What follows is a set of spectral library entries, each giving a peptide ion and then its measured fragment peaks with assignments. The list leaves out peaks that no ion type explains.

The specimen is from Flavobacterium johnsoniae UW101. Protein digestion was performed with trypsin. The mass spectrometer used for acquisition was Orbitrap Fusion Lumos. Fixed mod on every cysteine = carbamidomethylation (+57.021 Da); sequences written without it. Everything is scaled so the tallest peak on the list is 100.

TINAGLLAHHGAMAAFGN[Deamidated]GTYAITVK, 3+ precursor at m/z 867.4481
186.087	9	internal NA
187.144	100	a2
215.139	24	b2
243.109	6	internal NAG
246.181	7	y2
329.183	16	b3
347.229	22	y3
460.314	9	y4
531.351	7	y5
578.816	7	b12++
679.854	11	b14++
694.414	5	y6
715.372	5	b15++
852.484	17	y8
967.510	11	y9
1024.531	35	y10
1101.063	5	y22++
1171.599	18	y11
1193.604	7	y24++
1194.105	14	y24++ iso1
1242.637	10	y12
1313.671	8	y13
1444.717	4	y14
1572.765	11	y16
1709.830	5	y17
Probability: 99%